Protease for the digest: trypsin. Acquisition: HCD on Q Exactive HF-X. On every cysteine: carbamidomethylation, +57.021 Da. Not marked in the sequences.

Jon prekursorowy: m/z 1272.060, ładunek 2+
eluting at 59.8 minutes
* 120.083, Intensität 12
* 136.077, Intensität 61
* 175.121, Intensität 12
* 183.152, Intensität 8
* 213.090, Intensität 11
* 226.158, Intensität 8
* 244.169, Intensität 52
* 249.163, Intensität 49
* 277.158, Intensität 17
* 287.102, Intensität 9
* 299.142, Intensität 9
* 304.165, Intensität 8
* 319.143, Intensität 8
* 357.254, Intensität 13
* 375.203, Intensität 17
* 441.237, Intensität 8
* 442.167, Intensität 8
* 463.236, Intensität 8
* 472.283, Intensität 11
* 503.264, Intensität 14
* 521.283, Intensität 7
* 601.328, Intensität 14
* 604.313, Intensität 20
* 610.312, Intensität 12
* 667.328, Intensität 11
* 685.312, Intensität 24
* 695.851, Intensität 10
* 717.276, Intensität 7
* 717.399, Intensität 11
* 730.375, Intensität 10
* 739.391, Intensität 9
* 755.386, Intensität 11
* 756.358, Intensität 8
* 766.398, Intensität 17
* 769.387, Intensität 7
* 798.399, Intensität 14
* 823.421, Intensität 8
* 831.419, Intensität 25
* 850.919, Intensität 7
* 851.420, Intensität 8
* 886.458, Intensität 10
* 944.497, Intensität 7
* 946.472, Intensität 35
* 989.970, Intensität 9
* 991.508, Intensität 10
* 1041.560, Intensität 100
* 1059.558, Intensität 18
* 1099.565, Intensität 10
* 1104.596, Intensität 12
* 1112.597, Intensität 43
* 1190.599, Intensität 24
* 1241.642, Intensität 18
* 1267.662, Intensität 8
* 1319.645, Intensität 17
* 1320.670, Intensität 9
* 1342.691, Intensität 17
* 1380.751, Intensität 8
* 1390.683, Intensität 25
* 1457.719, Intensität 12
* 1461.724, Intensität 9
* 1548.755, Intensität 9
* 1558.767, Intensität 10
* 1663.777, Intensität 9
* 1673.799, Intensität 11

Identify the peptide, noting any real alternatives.
* AVDDSNDYDSAAEMINDLTQAER (99%)

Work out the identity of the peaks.
136.08 immonium Y, 946.47 y8, 1390.68 y12, 1190.60 y10, 604.31 y5, 1059.56 y9, 1319.65 y11, 375.20 y3, 503.26 y4, 175.12 y1, 717.40 y6, 695.85 y12^2+, 1548.76 y14, 1663.78 y15, 1461.72 y13, 304.17 y2, 717.28 b7

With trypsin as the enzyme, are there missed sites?
No.